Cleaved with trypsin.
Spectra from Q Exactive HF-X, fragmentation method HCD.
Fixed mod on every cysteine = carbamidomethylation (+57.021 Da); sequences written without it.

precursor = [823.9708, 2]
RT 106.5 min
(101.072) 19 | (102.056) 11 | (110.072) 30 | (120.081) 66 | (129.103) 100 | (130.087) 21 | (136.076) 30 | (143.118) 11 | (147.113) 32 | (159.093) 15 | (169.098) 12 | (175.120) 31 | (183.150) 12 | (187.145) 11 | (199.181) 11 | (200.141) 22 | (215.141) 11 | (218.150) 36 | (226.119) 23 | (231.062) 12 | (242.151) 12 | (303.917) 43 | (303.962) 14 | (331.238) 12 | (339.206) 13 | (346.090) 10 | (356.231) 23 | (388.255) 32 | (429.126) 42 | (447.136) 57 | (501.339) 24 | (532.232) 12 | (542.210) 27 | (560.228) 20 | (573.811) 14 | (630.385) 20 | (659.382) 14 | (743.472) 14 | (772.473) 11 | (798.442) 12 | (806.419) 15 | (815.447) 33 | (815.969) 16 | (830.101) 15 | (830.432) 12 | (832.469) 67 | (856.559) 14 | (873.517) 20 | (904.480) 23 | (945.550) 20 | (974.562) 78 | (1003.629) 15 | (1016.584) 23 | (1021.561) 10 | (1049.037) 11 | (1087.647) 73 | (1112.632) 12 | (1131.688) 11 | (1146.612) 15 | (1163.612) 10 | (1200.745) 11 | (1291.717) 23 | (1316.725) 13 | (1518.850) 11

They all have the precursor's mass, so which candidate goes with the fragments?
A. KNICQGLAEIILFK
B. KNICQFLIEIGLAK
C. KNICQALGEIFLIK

Which one? B, KNICQFLIEIGLAK. b and y ions that find a matching peak: 6 for A, 17 for B and 6 for C.

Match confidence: 0.99
Interpreted peaks: 147.113 (y1); 218.150 (y2); 331.238 (y3); 388.255 (y4); 501.339 (y5); 630.385 (y6); 743.472 (y7); 856.559 (y8); 1003.629 (y9); 1131.688 (y10); 1291.717 (y11); 1518.850 (y13); 356.231 (b3); 904.480 (b7); 1146.612 (b9); 573.811 (b9 2+); 1316.725 (b11); 129.103 (y1-H2O); 130.087 (y1-NH3); 200.141 (y2-H2O); 226.119 (b2-NH3); 339.206 (b3-NH3); 815.447 (precursor-NH3 2+); 242.151 (internal GLA); 101.072 (immonium Q); 102.056 (immonium E); 120.081 (immonium F)